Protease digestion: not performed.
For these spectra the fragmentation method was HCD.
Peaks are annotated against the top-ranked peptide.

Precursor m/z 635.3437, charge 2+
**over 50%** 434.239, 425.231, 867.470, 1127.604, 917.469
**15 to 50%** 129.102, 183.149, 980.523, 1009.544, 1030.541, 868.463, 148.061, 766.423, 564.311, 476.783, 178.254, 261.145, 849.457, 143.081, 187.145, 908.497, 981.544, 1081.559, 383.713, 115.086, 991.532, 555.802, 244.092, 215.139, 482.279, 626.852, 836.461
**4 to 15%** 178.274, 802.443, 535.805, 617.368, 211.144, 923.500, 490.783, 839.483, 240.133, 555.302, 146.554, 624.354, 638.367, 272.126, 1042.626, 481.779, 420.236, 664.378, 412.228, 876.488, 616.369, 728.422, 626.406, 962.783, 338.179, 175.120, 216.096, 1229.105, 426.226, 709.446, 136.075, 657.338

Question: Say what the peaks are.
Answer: y1+ +E at 148.061, y2+ +I at 261.145, y7+ at 802.443, y8+ +D at 917.469, y10+ +PI at 1127.604, y10++ at 564.311, b2+ +AA at 143.081, b3+ +P at 240.133, b6+ +IDR at 624.354, b9+ +VGQ at 908.497, b10+ +T at 1009.544, y10-H2O++ at 555.302, b10-H2O+ at 991.532, a2+ at 115.086, a10+ at 981.544, int PIDRVG at 638.367

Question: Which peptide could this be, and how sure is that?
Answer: AAPIDRVGQTIE, confident